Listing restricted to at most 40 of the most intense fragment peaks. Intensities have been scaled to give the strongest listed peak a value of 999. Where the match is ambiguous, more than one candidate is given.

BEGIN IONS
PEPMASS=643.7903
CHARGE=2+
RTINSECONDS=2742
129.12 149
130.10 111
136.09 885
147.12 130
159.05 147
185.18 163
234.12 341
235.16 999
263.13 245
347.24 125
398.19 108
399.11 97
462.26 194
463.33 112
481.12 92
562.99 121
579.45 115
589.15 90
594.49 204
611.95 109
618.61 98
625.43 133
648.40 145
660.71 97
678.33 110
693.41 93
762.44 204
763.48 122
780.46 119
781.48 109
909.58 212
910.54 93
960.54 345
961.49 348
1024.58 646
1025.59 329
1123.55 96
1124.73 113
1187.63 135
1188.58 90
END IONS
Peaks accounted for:
- 147.12: y1
- 234.12: y2
- 347.24: y3
- 462.26: y4
- 648.40: y5
- 762.44: y6
- 909.58: y7
- 1024.58: y8
- 1187.63: y9
- 594.49: y9++
- 263.13: b2
- 129.12: y1-H2O
- 1123.55: b9-NH3
- 235.16: a2
- 136.09: imm. Y
- 159.05: imm. W
- 763.48: y6 isotope
- 910.54: y7 isotope
- 1025.59: y8 isotope
- 1188.58: y9 isotope
Peptide: VYDM(ox)NWDISK [99%]
PTMs: oxidation on M4; Molecular formula: C57H83N13O19S; Calculated mass: 1285.5649 Da; Error: +0.9 ppm; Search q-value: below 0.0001; Source protein: Membrane protein (TGME49_242840, A0A125YNN9); Order not fixed by the main ion series: none

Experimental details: Material from Toxoplasma gondii was analysed. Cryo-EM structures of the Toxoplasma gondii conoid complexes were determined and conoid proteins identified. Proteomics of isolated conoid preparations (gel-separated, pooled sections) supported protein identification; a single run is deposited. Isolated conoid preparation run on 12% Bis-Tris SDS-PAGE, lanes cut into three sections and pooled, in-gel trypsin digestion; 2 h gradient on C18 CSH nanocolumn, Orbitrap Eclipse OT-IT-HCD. Digest: trypsin. The measurements were made on Orbitrap Eclipse. Expect fragment mass errors of up to 0.5 m/z.